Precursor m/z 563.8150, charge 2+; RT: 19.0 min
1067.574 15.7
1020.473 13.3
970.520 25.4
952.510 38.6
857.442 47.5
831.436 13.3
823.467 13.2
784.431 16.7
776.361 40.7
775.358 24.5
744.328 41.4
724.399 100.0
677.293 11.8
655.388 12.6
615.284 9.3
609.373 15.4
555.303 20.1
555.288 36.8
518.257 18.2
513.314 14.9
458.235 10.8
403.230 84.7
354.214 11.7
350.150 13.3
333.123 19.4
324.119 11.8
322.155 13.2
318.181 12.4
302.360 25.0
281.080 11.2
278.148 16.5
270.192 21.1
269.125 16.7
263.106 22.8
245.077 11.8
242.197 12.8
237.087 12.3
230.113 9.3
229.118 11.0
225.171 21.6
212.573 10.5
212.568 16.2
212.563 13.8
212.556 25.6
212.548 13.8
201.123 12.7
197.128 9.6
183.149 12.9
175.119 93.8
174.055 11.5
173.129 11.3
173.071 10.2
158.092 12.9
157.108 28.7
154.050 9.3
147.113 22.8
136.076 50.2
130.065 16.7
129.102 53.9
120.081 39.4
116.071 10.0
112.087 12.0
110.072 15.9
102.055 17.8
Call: RIPLEDVQ[Deamidated]R - very strong, 99%
Modifications: deamidation on Q8
Molecular formula: C48H83N15O16
Precursor mass error: +1.1 ppm
Backbone bonds with an ion: 6 of 8
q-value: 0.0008
Measured neutral mass: 1125.615 Da
Order not shown by the fragments: P3-E5
Ions assigned: 175.119 -> y1, 403.230 -> y3, 518.257 -> y4, 857.442 -> y7, 970.520 -> y8, 270.192 -> b2, 609.373 -> b5, 724.399 -> b6, 823.467 -> b7, 952.510 -> b8, 157.108 -> y1-H2O, 158.092 -> y1-NH3, 242.197 -> a2, 555.303 -> parent-NH3++, 102.055 -> imm E, 112.087 -> imm R-NH3

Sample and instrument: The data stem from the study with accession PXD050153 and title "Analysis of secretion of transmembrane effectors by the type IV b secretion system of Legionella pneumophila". Taxonomy: Legionella pneumophila. Protein cleavage by trypsin. Instrument: Q Exactive (fragmentation by HCD).